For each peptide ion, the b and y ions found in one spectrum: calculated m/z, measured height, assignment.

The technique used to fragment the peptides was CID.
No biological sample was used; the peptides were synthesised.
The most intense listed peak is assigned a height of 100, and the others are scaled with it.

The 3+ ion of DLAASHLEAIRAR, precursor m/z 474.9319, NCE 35
(1021.5313, 1) b10 / (965.5639, 1) y8 / (837.4101, 1) b8 /
(828.5050, 1) y7 / (715.4210, 1) y6 / (708.3675, 1) b7 /
(654.3807, 1) y12++ / (624.8384, 1) b12++ / (597.8387, 100) y11++ /
(595.2834, 1) b6 / (589.3198, 5) b11++ / (586.3784, 1) y5 /
(562.3202, 30) y10++ / (526.8016, 25) y9++ / (515.3412, 1) y4 /
(511.2693, 1) b10++ / (483.2856, 5) y8++ / (458.2245, 3) b5 /
(454.7273, 3) b9++ / (419.2087, 1) b8++ / (414.7561, 3) y7++ /
(402.2572, 1) y3 / (371.1925, 2) b4 / (358.2141, 1) y6++ /
(354.6874, 1) b7++ / (300.1554, 7) b3 / (298.1454, 1) b6++ /
(293.6928, 4) y5++ / (258.1743, 1) y4++ / (246.1561, 1) y2 /
(229.1183, 11) b2 / (175.1190, 2) y1

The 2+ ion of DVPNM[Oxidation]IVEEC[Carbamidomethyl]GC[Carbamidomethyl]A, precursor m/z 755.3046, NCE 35
(1295.5065, 1) y11 / (1260.5236, 2) b11 / (1203.5021, 6) b10 /
(1198.4537, 1) y10 / (1084.4108, 5) y9 / (1043.4714, 12) b9 /
(937.3754, 9) y8 / (914.4288, 19) b8 / (824.2913, 20) y7 /
(785.3862, 67) b7 / (725.2229, 100) y6 / (686.3178, 36) b6 /
(596.1803, 18) y5 / (573.2337, 7) b5 / (467.1377, 14) y4 /
(426.1983, 1) b4 / (312.1554, 2) b3 / (307.1071, 1) y3 /
(250.0856, 1) y2

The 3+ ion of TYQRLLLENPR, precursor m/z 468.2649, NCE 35
(1131.6157, 1) b9 / (1017.5728, 1) b8 / (888.5302, 1) b7 /
(854.5094, 1) y7 / (775.4461, 7) b6 / (741.4254, 2) y6 /
(662.3621, 5) b5 / (651.3699, 6) y10++ / (628.3413, 32) y5 /
(614.8379, 1) b10++ / (569.8382, 100) y9++ / (566.3115, 2) b9++ /
(549.2780, 2) b4 / (515.2573, 22) y4 / (509.2900, 4) b8++ /
(505.8089, 5) y8++ / (444.7687, 17) b7++ / (427.7584, 1) y7++ /
(393.1768, 1) b3 / (388.2267, 25) b6++ / (386.2146, 9) y3 /
(371.2163, 2) y6++ / (331.6847, 4) b5++ / (314.6743, 5) y5++ /
(275.1426, 1) b4++ / (272.1717, 4) y2 / (265.1183, 9) b2 /
(258.1323, 1) y4++ / (193.6110, 1) y3++ / (175.1190, 1) y1

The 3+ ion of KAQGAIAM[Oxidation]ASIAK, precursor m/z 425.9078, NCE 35
(948.5182, 1) y10 / (945.4822, 1) b10 / (891.4968, 1) y9 /
(858.4502, 1) b9 / (820.4597, 2) y8 / (787.4131, 2) b8 /
(707.3756, 36) y7 / (640.3777, 19) b7 / (636.3385, 55) y6 /
(574.3106, 5) y12++ / (569.3406, 64) b6 / (565.3054, 23) b12++ /
(538.7921, 7) y11++ / (529.7868, 10) b11++ / (489.3031, 54) y5 /
(474.7628, 20) y10++ / (473.2448, 8) b10++ / (456.2565, 52) b5 /
(418.2660, 28) y4 / (410.7335, 42) y8++ / (394.2102, 44) b8++ /
(385.2194, 14) b4 / (354.1915, 100) y7++ / (331.2340, 9) y3 /
(328.1979, 10) b3 / (320.6925, 40) b7++ / (318.6729, 24) y6++ /
(285.1739, 11) b6++ / (245.1552, 3) y5++ / (228.6319, 4) b5++ /
(218.1499, 10) y2 / (209.6366, 1) y4++ / (200.1394, 4) b2 /
(193.1133, 1) b4++ / (166.1206, 1) y3++ / (147.1128, 7) y1

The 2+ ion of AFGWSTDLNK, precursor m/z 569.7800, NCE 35
(1067.5156, 1) y9 / (992.4472, 4) b9 / (920.4472, 100) y8 /
(878.4043, 4) b8 / (863.4258, 17) y7 / (765.3203, 4) b7 /
(677.3464, 86) y6 / (650.2933, 2) b6 / (590.3144, 15) y5 /
(549.2456, 5) b5 / (534.2615, 10) y9++ / (489.2667, 7) y4 /
(462.2136, 29) b4 / (460.7273, 4) y8++ / (432.2165, 2) y7++ /
(374.2398, 5) y3 / (339.1768, 1) y6++ / (276.1343, 7) b3 /
(261.1557, 4) y2 / (219.1128, 16) b2

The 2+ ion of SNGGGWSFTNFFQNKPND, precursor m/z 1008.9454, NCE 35
(1815.8085, 1) y16 / (1769.8031, 1) b16 / (1758.7871, 1) y15 /
(1701.7656, 2) y14 / (1672.7502, 74) b15 / (1644.7441, 5) y13 /
(1544.6553, 19) b14 / (1458.6648, 83) y12 / (1430.6124, 22) b13 /
(1371.6328, 45) y11 / (1302.5538, 19) b12 / (1224.5643, 70) y10 /
(1155.4854, 24) b11 / (1123.5167, 56) y9 / (965.4294, 8) y17++ /
(942.4266, 39) b17++ / (908.4079, 69) y16++ / (894.3741, 10) b9 /
(885.4052, 5) b16++ / (862.4053, 100) y7 / (851.3864, 10) y14++ /
(836.8788, 1) b15++ / (822.8757, 11) y13++ / (793.3264, 6) b8 /
(715.3369, 39) y6 / (686.3200, 1) y11++ / (646.2579, 5) b7 /
(587.2784, 38) y5 / (562.2620, 1) y9++ / (559.2260, 7) b6 /
(473.2354, 26) y4 / (373.1466, 1) b5 / (345.1405, 52) y3 /
(316.1252, 1) b4

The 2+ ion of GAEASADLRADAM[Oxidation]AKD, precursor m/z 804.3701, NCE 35
(1346.6005, 64) b14 / (1279.5947, 11) y12 / (1275.5634, 58) b13 /
(1192.5626, 12) y11 / (1128.5280, 58) b12 / (1121.5255, 22) y10 /
(1057.4908, 100) b11 / (1006.4986, 76) y9 / (942.4639, 48) b10 /
(893.4146, 12) y8 / (871.4268, 27) b9 / (775.8594, 8) y15++ /
(740.3408, 37) y14++ / (737.8514, 41) b15++ / (737.3134, 41) y7 /
(715.3257, 21) b8 / (675.8195, 35) y13++ / (673.8039, 21) b14++ /
(666.2763, 20) y6 / (640.3010, 5) y12++ / (638.2853, 15) b13++ /
(602.2416, 28) b7 / (596.7850, 13) y11++ / (564.7676, 6) b12++ /
(561.2664, 4) y10++ / (551.2494, 41) y5 / (529.2491, 5) b11++ /
(487.2147, 30) b6 / (480.2122, 7) y4 / (447.2109, 1) y8++ /
(436.2170, 2) b9++ / (416.1776, 8) b5 / (333.1768, 10) y3 /
(329.1456, 10) b4 / (262.1397, 8) y2 / (258.1085, 1) b3